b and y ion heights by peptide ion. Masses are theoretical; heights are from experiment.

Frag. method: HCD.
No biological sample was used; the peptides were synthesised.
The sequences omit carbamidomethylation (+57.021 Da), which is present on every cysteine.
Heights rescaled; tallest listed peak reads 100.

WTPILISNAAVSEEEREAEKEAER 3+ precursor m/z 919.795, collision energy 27
1235.625;100.0 [y22++] 1017.472;82.9 [y18++] 1130.556;72.4 [y20++] 1074.014;66.2 [y19++] 288.134;31.1 [b2]
973.956;18.2 [y17++] 1187.098;12.9 [y21++] 881.416;12.8 [y15++] 916.935;9.1 [y16++] 611.355;8.1 [b5]
796.363;7.1 [y13++] 845.898;7.0 [y14++] 498.271;4.8 [b4] 724.439;4.6 [b6] 1227.611;4.1 [b22++]
175.119;4.0 [y1] 632.336;3.0 [y5] 1286.148;2.3 [y23++] 375.199;2.3 [y3] 385.187;2.1 [b3]
623.805;2.0 [y10++] 688.326;1.5 [y11++] 559.283;1.4 [y9++] 832.416;1.0 [y7] 752.847;0.9 [y12++]
504.241;0.8 [y4] 1292.132;0.8 [b23++] 811.471;0.6 [b7]

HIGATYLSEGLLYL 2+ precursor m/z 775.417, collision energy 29
1142.584;100.0 [b11] 1255.668;89.6 [b12] 295.165;74.6 [y2] 1029.500;74.1 [b10] 515.254;44.1 [b10++]
756.404;22.2 [b7] 571.796;17.8 [b11++] 643.320;10.4 [b6] 972.479;8.0 [b9] 843.436;7.5 [b8]
628.338;7.3 [b12++] 132.102;4.3 [y1] 480.257;3.8 [b5] 251.150;3.7 [b2] 408.249;3.4 [y3]
379.209;2.9 [b4] 378.706;2.9 [b7++] 1418.731;2.6 [b13] 422.222;2.4 [b8++] 486.743;2.0 [b9++]

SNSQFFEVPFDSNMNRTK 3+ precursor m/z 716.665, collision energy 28
605.288;100.0 [y10++] 792.877;69.8 [y13++] 866.412;65.5 [y14++] 1209.568;62.5 [y10] 202.082;41.7 [b2]
654.822;35.0 [y11++] 973.957;23.5 [y16++] 719.343;23.5 [y12++] 289.114;20.9 [b3] 850.420;17.7 [y7]
930.441;16.2 [y15++] 965.447;10.5 [y8] 425.714;8.0 [y7++] 1112.515;7.7 [y9] 147.113;7.5 [y1]
564.241;4.5 [b5] 1308.636;2.9 [y11]

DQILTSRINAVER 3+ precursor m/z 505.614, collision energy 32
579.833;100.0 [y10++] 636.375;88.0 [y11++] 244.093;48.6 [b2] 523.291;47.9 [y9++] 472.767;10.5 [y8++]
175.119;10.4 [y1] 357.177;6.9 [b3] 588.310;2.7 [y5] 701.394;2.4 [y6] 474.267;1.8 [y4]
429.251;1.5 [y7++] 304.162;1.1 [y2] 403.230;1.1 [y3]

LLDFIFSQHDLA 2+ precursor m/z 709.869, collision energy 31
342.202;100.0 [b3] 817.384;81.8 [y7] 227.175;68.3 [b2] 455.225;60.5 [y4] 1192.563;60.4 [y10]
670.315;38.8 [y6] 489.271;38.5 [b4] 930.468;31.2 [y8] 1077.536;24.2 [y9] 583.283;9.0 [y5]
1305.647;8.8 [y11] 1216.600;7.8 [b10] 602.355;7.2 [b5] 608.803;2.9 [b10++] 203.139;1.9 [y2]
749.423;1.6 [b6] 318.166;1.1 [y3]

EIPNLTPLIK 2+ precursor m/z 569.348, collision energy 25
448.284;100.0 [y8++] 895.561;11.5 [y8] 243.134;4.2 [b2] 571.381;2.8 [y5] 470.334;2.4 [y4]
684.465;2.0 [y6] 798.508;1.9 [y7] 147.113;1.0 [y1] 504.826;0.5 [y9++] 260.197;0.3 [y2]
567.314;0.2 [b5] 454.230;0.1 [b4] 668.361;0.1 [b6] 373.281;0.1 [y3] 340.187;0.1 [b3]
991.582;0.1 [b9] 399.758;0.1 [y7++]

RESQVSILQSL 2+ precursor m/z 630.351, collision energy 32
800.426;100.0 [b7] 913.510;68.8 [b8] 1041.569;47.8 [b9] 219.134;37.7 [y2] 687.342;32.2 [b6]
600.310;18.7 [b5] 132.102;16.8 [y1] 347.193;10.3 [y3] 564.804;8.2 [b10++] 501.242;7.7 [b4]
344.175;7.5 [b6++] 457.259;6.3 [b8++] 400.717;4.9 [b7++] 1128.601;3.8 [b10] 460.277;3.5 [y4]
300.659;1.5 [b5++] 286.151;1.4 [b2] 373.183;1.0 [b3] 660.393;0.9 [y6] 521.288;0.8 [b9++]

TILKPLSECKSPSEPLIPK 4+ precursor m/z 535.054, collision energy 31
841.445;100.0 [y15++] 244.166;78.6 [y2] 215.139;51.9 [b2] 284.197;44.4 [y5++] 147.113;38.1 [y1]
567.386;29.3 [y5] 641.692;26.0 [y17+++] 561.299;20.2 [y15+++] 785.911;18.6 [b14++] 462.243;13.3 [y12+++]
629.347;13.2 [b11++] 603.997;12.7 [y16+++] 736.377;11.8 [y13++] 628.339;9.2 [y11++] 880.514;9.2 [y8]
692.861;7.8 [y12++] 357.250;7.7 [y3] 491.254;7.4 [y13+++]

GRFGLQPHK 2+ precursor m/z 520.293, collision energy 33
659.362;100.0 [b6] 147.113;30.9 [y1] 381.224;22.4 [y3] 284.172;14.9 [y2] 893.474;14.4 [b8]
531.304;13.2 [b5] 266.156;12.6 [b5++] 330.185;11.7 [b6++] 447.241;9.5 [b8++] 378.711;6.1 [b7++]
756.415;4.9 [b7] 214.130;4.1 [b2] 826.457;3.9 [y7] 679.389;3.3 [y6] 418.220;2.5 [b4]
413.732;2.4 [y7++]

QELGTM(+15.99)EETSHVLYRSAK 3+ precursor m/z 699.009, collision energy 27
862.917;100.0 [y15++] 919.459;82.1 [y16++] 783.883;41.5 [y13++] 258.108;28.0 [b2] 710.365;27.9 [y12++]
834.406;25.6 [y14++] 737.430;19.4 [y6] 645.844;13.2 [y11++] 581.322;9.5 [y10++] 836.499;9.1 [y7]
624.346;8.2 [y5] 371.193;6.9 [b3] 983.981;6.3 [y17++] 487.283;6.1 [y8++] 147.113;5.1 [y1]
974.957;5.1 [b17++] 530.799;4.7 [y9++] 461.283;2.9 [y4] 1060.590;2.9 [y9] 418.753;2.5 [y7++]
369.219;2.3 [y6++]